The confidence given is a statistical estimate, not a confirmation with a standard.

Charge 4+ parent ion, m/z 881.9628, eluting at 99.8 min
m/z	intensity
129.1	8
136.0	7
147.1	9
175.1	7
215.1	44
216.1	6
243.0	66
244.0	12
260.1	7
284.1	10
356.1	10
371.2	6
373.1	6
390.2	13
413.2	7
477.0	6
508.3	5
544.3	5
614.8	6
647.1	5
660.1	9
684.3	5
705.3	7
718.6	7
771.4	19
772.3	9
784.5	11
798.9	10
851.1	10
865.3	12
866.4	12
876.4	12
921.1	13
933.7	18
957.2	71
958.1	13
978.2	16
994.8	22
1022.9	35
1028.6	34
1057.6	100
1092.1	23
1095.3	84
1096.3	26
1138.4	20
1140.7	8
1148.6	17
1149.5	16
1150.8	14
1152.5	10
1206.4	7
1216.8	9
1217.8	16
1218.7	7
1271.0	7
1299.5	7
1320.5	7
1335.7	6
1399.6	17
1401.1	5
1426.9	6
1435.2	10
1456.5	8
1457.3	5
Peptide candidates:
#1 IEISTIASNYHLEVNPSDAGNSDRVVIQELLK, 99%
Modified residues: none
Theoretical neutral mass: 3523.8158 Da
Matched intensity: 52%
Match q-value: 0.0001
Protein: Replication factor C subunit 3 (rfc3.L, Q4QQP4)
Neutral mass: 3523.822 Da
Interpreted peaks: y1-H2O at 129.1, immonium Y at 136.0, y1 at 147.1, a2 at 215.1, b2 at 243.0, y2 at 260.1, b3 at 356.1, y3 at 373.1, b5 at 544.3, y14++ at 771.4, y17++ at 921.1, y26+++ at 957.2, y18++ at 978.2, y27+++ at 994.8, y29+++ at 1057.6, y20++ at 1092.1, y30+++ at 1095.3, y25++ at 1399.6, y26++ at 1435.2

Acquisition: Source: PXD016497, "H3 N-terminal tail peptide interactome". organism=Xenopus laevis. The proteins were cleaved with trypsin. Fragmentation was carried out by HCD, with Orbitrap Fusion as the instrument. Fragment masses are of low resolution, good to about 0.5 m/z.